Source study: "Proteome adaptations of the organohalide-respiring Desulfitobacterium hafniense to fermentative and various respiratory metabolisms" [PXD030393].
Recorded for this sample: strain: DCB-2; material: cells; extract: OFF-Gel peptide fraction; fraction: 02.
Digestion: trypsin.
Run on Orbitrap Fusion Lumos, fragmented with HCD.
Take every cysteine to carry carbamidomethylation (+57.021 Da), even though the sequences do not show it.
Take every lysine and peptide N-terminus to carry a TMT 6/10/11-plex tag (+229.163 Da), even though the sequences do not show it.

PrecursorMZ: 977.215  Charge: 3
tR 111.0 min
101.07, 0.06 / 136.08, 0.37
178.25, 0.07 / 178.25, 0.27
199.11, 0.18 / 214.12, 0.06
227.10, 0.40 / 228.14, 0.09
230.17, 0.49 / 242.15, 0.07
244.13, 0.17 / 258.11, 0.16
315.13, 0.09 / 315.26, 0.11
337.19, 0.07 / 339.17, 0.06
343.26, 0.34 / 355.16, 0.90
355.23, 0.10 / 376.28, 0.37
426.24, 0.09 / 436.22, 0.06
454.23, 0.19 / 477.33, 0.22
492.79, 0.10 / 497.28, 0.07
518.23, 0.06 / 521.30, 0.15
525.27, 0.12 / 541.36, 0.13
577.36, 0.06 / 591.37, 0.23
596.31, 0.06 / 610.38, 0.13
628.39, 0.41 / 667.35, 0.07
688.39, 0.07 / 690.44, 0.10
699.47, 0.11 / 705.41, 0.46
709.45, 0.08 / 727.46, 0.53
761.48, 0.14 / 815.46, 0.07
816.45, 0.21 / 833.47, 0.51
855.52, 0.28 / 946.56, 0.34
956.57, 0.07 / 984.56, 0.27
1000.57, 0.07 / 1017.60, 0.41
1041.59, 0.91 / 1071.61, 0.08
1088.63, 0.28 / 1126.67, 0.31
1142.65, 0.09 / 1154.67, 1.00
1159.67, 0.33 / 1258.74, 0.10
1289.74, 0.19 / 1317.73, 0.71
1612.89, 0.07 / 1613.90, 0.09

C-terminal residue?
The residue is lysine (K).

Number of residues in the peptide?
It has 23 residues.

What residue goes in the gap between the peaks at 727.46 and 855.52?
Delta = 128.06; match: glutamine (Q) (residue mass 128.06).

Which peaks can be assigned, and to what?
101.07 immonium Q | 136.08 immonium Y | 199.11 PT internal | 214.12 AAA internal | 227.10 PE internal | 228.14 VQ internal | 230.17 tag ion | 242.15 IQ internal | 258.11 QE internal | 315.13 QEG internal | 315.26 a1 | 343.26 b1 | 355.16 PEQ internal | 376.28 y1 | 454.23 PEQV internal | 477.33 y2 | 518.23 YPEQ internal | 525.27 PEQVA internal | 541.36 b3 | 591.37 y3 | 596.31 PEQVAA internal | 610.38 b4-H2O | 628.39 b4 | 688.39 y4-NH3 | 699.47 a5 | 705.41 y4 | 709.45 b5-H2O | 727.46 b5 | 815.46 y5-H2O | 816.45 y5-NH3 | 833.47 y5 | 855.52 b6 | 946.56 y6 | 956.57 a7 | 984.56 b7 | 1000.57 y7-NH3 | 1017.60 y7 | 1041.59 b8 | 1071.61 y8-NH3 | 1088.63 y8 | 1126.67 a9 | 1142.65 y9-NH3 | 1154.67 b9 | 1159.67 y9 | 1258.74 y10 | 1289.74 a10 | 1317.73 b10 | 1612.89 y13 | 1613.90 y13 13C

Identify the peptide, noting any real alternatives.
{"LPTSVQEGLYPEQVAAAIQNNTK": 0.99}

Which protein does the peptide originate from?
cysteine desulfurase (Dhaf_1038, B8FZM4), residues 117 to 139.